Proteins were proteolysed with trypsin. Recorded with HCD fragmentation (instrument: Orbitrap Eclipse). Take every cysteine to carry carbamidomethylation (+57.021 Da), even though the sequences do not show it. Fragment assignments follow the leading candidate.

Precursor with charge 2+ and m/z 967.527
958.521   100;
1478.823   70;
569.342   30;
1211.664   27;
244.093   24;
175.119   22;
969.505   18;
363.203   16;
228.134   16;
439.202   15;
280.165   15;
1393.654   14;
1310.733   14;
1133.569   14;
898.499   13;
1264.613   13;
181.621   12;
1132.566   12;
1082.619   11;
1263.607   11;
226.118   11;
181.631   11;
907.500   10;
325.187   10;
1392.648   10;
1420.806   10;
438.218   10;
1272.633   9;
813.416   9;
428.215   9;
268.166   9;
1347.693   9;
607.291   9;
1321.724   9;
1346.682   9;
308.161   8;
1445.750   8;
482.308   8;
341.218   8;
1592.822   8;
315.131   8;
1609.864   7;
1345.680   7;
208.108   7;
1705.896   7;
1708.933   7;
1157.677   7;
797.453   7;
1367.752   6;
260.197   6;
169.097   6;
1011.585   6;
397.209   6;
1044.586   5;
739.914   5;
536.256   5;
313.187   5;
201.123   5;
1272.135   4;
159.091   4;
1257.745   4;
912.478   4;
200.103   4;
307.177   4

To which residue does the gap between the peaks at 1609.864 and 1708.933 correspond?
The separation is 99.069, consistent with valine (V) at residue mass 99.068.

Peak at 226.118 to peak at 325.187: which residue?
A gap of 99.069 fits valine (V), residue mass 99.068.

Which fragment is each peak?
ion	m/z
y(1)	175.119
y(4)	482.308
y(5)	569.342
y(7)	797.453
y(8)	898.499
y(9)	1011.585
y(10)	1082.619
y(11)	1211.664
y(12)	1310.733
y(14)	1478.823
y(14)²⁺	739.914
y(15)	1609.864
y(16)	1708.933
b(2)	226.118
b(3)	325.187
b(2)-H2O	208.108
b(3)-H2O	307.177
b(3)-NH3	308.161
b(4)-H2O	438.218
b(4)-NH3	439.202
b(5)-NH3	536.256
b(6)-NH3	607.291
b(13)-H2O	1347.693
precursor-H2O²⁺	958.521
int. PA	169.097
int. PAV	268.166
int. PAVE	397.209

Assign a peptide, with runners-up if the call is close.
{"QPVMPAVEALTLDSPPLR": "99%"}
Probable co-eluting peptide: IAQDLEMYGVNYFEIK [z=2] - y(2) 260.197, b(3) 313.187, b(4) 428.215, y(6) 813.416, y(7) 912.478, y(8) 969.505, y(9) 1132.566, y(10) 1263.607, y(11) 1392.648